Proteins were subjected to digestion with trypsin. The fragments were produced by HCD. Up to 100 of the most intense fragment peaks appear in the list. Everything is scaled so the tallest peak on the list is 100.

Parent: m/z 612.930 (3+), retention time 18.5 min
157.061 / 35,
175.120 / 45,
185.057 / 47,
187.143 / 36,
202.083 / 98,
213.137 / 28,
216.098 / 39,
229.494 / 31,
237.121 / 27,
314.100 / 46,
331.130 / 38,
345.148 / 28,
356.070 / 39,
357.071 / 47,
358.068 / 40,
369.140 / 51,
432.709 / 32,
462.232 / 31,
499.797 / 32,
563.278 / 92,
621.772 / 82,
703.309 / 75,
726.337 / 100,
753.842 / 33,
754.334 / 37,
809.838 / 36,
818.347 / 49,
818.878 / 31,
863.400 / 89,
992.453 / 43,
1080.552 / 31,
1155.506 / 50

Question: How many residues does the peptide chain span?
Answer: Number of residues: 15.

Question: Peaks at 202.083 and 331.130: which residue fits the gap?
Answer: A difference of 129.047 is observed; it matches glutamate (E), residue mass 129.043.

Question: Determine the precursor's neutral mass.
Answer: 1835.768 Da, obtained as 3 × (m/z − 1.00728).

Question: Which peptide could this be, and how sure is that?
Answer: SNETYSYEHYTGTER (99%)

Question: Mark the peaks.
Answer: 726.337 (y6); 202.083 (b2); 563.278 (y5); 863.400 (y7); 621.772 (y10++); 703.309 (y11++); 1155.506 (y9); 818.347 (y13++); 185.057 (b2-NH3); 314.100 (b3-NH3); 175.120 (y1); 992.453 (y8); 331.130 (b3); 809.838 (y13-NH3++); 753.842 (y12++); 462.232 (y4)

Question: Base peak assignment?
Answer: m/z 726.337 = y6; the last 6 residues (YTGTER), charge 1+.

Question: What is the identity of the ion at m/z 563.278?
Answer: It is y5 at m/z 563.278: the last 5 residues (TGTER), charge 1+.

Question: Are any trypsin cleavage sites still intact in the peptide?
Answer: None were missed.